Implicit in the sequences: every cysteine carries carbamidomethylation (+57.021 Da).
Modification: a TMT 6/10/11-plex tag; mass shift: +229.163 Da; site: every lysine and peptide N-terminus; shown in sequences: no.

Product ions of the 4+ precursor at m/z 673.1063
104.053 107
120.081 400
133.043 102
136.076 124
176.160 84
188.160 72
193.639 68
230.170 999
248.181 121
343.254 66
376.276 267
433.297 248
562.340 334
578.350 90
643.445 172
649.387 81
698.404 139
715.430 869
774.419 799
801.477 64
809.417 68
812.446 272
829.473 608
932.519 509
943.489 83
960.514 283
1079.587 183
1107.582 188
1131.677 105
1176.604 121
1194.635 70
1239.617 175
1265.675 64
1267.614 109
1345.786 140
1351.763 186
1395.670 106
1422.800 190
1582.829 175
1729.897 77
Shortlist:
1) RITDNMFCAGYKPDEGK | high, 99%
Mods: only the fixed ones
Molecular formula: C109[13C]12H192N27[15N]3O34S2
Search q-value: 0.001
Protein match: Prothrombin (F2, P00734)
Residues: 543-559
Measured neutral mass: 2688.396 Da
Specificity: one end was not made by the enzyme
Peak labels:
* 104.053 = immonium M
* 120.081 = immonium F
* 133.043 = immonium C(cam)
* 136.076 = immonium Y
* 193.639 = b1^2+
* 230.170 = whole tag
* 376.276 = y1
* 433.297 = y2
* 562.340 = y3
* 578.350 = internal GYK
* 649.387 = internal AGYK
* 698.404 = b4-17
* 715.430 = b4
* 774.419 = y5
* 801.477 = a5
* 812.446 = b5-17
* 829.473 = b5
* 932.519 = a6
* 943.489 = b6-17
* 960.514 = b6
* 1079.587 = a7
* 1107.582 = b7
* 1131.677 = y6
* 1239.617 = a8
* 1267.614 = b8
* 1351.763 = y8
* 1395.670 = b10
* 1422.800 = y9
* 1582.829 = y10
* 1729.897 = y11

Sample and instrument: Origin (species): Homo sapiens. Experimental condition: material: secretome (cell culture supernatant). The protease here was trypsin. Data were collected on Q Exactive.